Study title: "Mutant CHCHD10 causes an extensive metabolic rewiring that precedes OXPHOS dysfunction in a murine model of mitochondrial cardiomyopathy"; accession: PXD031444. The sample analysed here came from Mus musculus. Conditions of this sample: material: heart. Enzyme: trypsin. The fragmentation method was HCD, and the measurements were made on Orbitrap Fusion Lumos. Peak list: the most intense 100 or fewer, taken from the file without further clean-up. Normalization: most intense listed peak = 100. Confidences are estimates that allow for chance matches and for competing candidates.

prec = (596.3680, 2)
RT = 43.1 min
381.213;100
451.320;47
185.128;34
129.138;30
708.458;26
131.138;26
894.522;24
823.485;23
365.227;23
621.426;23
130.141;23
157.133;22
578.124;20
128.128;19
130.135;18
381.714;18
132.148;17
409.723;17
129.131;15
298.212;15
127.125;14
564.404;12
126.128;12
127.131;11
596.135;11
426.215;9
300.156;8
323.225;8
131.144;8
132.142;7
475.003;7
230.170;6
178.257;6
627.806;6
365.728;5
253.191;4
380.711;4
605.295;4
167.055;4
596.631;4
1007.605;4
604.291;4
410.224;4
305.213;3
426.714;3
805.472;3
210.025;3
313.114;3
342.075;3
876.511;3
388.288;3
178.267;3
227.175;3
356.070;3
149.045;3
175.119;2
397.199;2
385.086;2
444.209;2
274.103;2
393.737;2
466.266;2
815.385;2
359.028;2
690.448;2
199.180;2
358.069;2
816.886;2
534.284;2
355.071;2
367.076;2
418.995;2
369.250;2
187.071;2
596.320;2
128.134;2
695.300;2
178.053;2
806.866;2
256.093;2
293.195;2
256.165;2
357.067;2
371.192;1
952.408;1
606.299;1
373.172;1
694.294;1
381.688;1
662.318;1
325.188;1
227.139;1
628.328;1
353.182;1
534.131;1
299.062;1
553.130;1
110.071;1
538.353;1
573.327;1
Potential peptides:
* ALIADSGLK(tmtpro) [99%]
PTMs: a TMTpro tag on K9
Molecular formula: C47[13C]7H95N11[15N]2O16
Share of listed intensity explained: 58%
Cleavages seen: 7 of 8
Protein: Succinate--CoA ligase [ADP-forming] subunit beta, mitochondrial (Sucla2, Q9Z2I9)
Location: 418-426
Measured neutral mass: 1190.721 Da
Peak annotations: reporter at 126.128, reporter at 127.125, reporter at 127.131, reporter at 128.128, reporter at 128.134, reporter at 129.131, reporter at 129.138, reporter at 130.135, reporter at 130.141, reporter at 131.138, reporter at 131.144, reporter at 132.142, reporter at 132.148, a2 at 157.133, b2 at 185.128, AD internal at 187.071, LI-28 internal at 199.180, LI internal at 227.175, ADS-18 internal at 256.093, ADS internal at 274.103, b3 at 298.212, IAD internal at 300.156, intact tag at 305.213, b4 at 369.250, DSGL internal at 373.172, y1 at 451.320, b5-18 at 466.266, y2 at 564.404, y3 at 621.426, b7 at 628.328, y4-18 at 690.448, y4 at 708.458, y5-18 at 805.472, y5 at 823.485, y6-18 at 876.511, y6 at 894.522, y7 at 1007.605